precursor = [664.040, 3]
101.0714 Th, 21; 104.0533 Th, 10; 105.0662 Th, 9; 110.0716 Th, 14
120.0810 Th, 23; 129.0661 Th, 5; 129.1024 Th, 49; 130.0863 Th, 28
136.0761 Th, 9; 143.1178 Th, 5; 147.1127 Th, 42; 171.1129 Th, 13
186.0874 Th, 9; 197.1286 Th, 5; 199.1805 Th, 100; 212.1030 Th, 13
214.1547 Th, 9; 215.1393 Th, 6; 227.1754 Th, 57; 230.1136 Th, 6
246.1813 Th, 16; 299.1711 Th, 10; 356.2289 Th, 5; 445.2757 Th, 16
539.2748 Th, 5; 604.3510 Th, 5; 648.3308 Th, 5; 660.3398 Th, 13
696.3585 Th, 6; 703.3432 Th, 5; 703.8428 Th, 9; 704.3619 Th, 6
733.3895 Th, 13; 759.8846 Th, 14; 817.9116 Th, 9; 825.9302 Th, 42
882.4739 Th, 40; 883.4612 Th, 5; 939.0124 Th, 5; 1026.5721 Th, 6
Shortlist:
  LLLGQEEGLRHGLEAQVK (confidence 0.90)
Calculated mass: 1989.1007 Da
Cleavages seen: 8 of 17
From protein: Cingulin (Cgn, P59242)
Residues: 417-434
Precursor neutral mass: 1989.098 Da
Peak labels: 101.0714 immonium Q, 110.0716 immonium H, 129.1024 y1-H2O, 130.0863 y1-NH3, 143.1178 int LG-CO, 147.1127 y1, 171.1129 int LG, 186.0874 int GQ, 199.1805 a2, 227.1754 b2, 246.1813 y2, 299.1711 int LGQ, 356.2289 y3-H2O, 445.2757 y4, 604.3510 y11²⁺, 733.3895 y13²⁺, 825.9302 y15²⁺, 882.4739 y16²⁺, 939.0124 y17²⁺

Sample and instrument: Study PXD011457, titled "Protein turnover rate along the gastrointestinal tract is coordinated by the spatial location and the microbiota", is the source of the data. The sample was prepared from Mus musculus. Sample details: fraction: SAX fraction pH 11. Proteins were subjected to digestion with trypsin. Acquired with HCD fragmentation.